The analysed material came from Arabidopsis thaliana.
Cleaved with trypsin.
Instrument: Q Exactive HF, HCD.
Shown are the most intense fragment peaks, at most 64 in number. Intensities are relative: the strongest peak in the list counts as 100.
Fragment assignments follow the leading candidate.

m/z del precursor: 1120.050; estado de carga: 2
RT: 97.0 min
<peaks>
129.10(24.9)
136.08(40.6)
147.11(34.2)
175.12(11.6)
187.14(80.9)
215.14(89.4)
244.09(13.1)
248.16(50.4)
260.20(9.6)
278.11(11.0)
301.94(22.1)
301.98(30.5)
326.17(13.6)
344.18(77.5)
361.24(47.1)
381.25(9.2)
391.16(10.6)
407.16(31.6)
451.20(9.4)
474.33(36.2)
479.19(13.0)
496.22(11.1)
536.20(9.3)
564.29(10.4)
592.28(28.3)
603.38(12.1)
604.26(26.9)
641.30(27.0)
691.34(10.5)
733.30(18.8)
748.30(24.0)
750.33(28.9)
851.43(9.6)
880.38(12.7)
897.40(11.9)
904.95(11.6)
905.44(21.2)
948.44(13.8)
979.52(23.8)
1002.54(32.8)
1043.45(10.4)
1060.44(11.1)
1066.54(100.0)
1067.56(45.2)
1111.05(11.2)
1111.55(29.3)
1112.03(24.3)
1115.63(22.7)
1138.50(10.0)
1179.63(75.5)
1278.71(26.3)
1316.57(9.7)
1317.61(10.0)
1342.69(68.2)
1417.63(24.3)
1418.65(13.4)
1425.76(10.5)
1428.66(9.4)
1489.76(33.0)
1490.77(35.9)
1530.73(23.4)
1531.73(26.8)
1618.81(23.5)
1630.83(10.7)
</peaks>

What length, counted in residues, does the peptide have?
The peptide has 18 residues.

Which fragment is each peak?
1066.54 y9, 215.14 b2, 187.14 a2, 344.18 b3, 1179.63 y10, 1342.69 y11, 248.16 y2, 361.24 y3, 136.08 Y immonium, 474.33 y4, 1490.77 y12 M+1, 147.11 y1, 1489.76 y12, 1002.54 y9-CH4SO, 407.16 internal EYN, 1111.55 precursor-H2O++ M+1, 750.33 b6, 604.26 b5-NH3, 129.10 y1-H2O, 979.52 y8, 1618.81 y13, 1115.63 y10-CH4SO, 733.30 b6-NH3, 326.17 b3-H2O, 244.09 internal NE, 880.38 b7-NH3, 603.38 y5, 897.40 b7, 1111.05 precursor-H2O++, 278.11 internal YN, 391.16 internal NEF, 1425.76 y12-CH4SO, 536.20 internal EYNE

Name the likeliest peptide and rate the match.
1) TLEYNEFYLSQM[+15.9949]TELLTK | secure

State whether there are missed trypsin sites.
There are none.

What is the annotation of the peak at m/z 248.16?
The annotation at m/z 248.16 is y2, which stands for the last 2 residues (TK), charge 1+.

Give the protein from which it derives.
Alpha-L-fucosidase 1 (FUC1, Q8GW72), residues 164 to 181 (shared; other genes: 2).

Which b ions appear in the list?
b2, b3, b6 and b7.